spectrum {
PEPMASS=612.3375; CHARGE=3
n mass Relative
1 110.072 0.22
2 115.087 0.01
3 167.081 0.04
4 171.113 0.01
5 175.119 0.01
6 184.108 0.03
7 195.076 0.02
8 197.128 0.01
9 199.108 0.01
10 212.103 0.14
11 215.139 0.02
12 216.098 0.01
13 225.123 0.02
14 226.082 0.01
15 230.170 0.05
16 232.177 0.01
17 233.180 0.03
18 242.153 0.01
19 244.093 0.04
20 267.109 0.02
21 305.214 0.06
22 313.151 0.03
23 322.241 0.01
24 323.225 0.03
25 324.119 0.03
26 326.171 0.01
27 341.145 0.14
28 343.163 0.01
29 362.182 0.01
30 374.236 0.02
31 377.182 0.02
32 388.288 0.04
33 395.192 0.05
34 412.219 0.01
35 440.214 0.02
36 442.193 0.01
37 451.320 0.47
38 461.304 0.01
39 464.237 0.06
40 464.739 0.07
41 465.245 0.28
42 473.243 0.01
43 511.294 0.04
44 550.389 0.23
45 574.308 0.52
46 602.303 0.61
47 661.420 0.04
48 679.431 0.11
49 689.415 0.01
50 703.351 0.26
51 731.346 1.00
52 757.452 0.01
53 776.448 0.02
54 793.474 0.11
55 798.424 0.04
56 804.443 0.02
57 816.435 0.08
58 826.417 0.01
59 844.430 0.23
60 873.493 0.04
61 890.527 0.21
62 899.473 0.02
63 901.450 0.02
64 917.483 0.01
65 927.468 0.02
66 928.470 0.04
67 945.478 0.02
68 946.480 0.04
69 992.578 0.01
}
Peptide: (+304.21)-C(+57.02)HELTPNEVK(+304.21) [very high]
Mods: a TMTpro tag on the N-terminus, carbamidomethylation on C1 and a TMTpro tag on K10
Chemical formula: C67[13C]14H133N17[15N]4O24S
Explained intensity: 88%
Cleavages seen: 9 of 9
Taxon: Python bivittatus
Assignments:
451.32: y1
550.39: y2
679.43: y3
793.47: y4
890.53: y5
465.25: b1
602.30: b2
731.35: b3
844.43: b4
945.48: b5
473.24: b5 2+
661.42: y3-H2O
776.45: y4-NH3
873.49: y5-NH3
826.42: b4-H2O
927.47: b5-H2O
464.24: b5-H2O 2+
574.31: a2
703.35: a3
816.44: a4
917.48: a5
171.11: TP-CO internal
184.11: PN-CO internal
197.13: LT-H2O internal
199.11: TP internal
212.10: PN internal
215.14: LT internal
216.10: NE-CO internal
226.08: NE-H2O internal
244.09: NE internal
267.11: HE internal
313.15: TPN internal
341.15: PNE internal
343.16: NEV internal
440.21: PNEV internal
442.19: TPNE internal
110.07: imm H
305.21: whole tag
464.74: b5-H2O 2+ iso1

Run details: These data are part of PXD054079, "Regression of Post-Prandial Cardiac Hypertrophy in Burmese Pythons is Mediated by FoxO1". The biological material was derived from Python bivittatus. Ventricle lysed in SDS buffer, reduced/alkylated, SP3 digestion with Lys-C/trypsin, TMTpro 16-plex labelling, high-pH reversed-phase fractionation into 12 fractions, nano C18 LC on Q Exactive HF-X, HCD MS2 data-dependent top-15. Cleavage enzyme: trypsin. Instrument of acquisition: Q Exactive HF-X. These are deconvoluted peaks, so an ion of higher charge, the precursor included, can appear at its 1+ m/z.